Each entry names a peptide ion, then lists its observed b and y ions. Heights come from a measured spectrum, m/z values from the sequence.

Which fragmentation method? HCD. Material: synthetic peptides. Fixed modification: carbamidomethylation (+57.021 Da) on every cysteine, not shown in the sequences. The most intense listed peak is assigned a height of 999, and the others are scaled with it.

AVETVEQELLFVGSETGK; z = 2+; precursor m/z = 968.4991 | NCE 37
147.1128 (152) <y1>
171.1128 (562) <b2>
204.1343 (189) <y2>
300.1554 (244) <b3>
305.1819 (394) <y3>
401.2031 (228) <b4>
434.2245 (165) <y4>
521.2566 (172) <y5>
578.2780 (793) <y6>
677.3464 (366) <y7>
718.8670 (999) <y13^2>
824.4149 (357) <y8>
886.4153 (43) <b8>
937.4989 (233) <y9>
1050.5830 (91) <y10>
1179.6256 (68) <y11>
1436.7268 (289) <y13>

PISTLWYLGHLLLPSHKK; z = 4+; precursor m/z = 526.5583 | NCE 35
147.1128 (250) <y1>
211.1441 (532) <b2>
275.2078 (135) <y2>
298.1761 (259) <b3>
298.6794 (258) <y5^2>
399.2238 (319) <b4>
412.2667 (133) <y3>
469.2820 (73) <y12^3>
499.2987 (168) <y4>
512.3079 (369) <b5>
536.8349 (124) <y9^2>
565.3456 (384) <y10^2>
584.8111 (359) <b10^2>
596.3515 (999) <y5>
621.8877 (473) <y11^2>
641.3531 (183) <b11^2>
697.8952 (107) <b12^2>
698.3872 (304) <b6>
703.4194 (741) <y12^2>
709.4355 (232) <y6>
796.4590 (311) <y13^2>
822.5196 (311) <y7>
853.0010 (92) <y14^2>
861.4505 (57) <b7>
935.6036 (203) <y8>

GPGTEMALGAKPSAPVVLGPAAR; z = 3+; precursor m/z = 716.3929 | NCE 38
155.0815 (232) <b2>
175.1190 (253) <y1>
207.6266 (33) <y4^2>
212.1030 (125) <b3>
246.1561 (19) <y2>
313.1506 (61) <b4>
414.2459 (228) <y4>
440.2742 (80) <y9^2>
471.2674 (806) <y5>
567.8351 (35) <y12^2>
584.3515 (697) <y6>
631.8826 (64) <y13^2>
644.2708 (24) <b7>
683.4199 (635) <y7>
695.9119 (43) <y15^2>
782.4883 (232) <y8>
879.5411 (999) <y9>
950.5782 (132) <y10>
1037.6102 (151) <y11>
1134.6630 (807) <y12>
1262.7579 (51) <y13>
1333.7950 (28) <y14>
1390.8165 (64) <y15>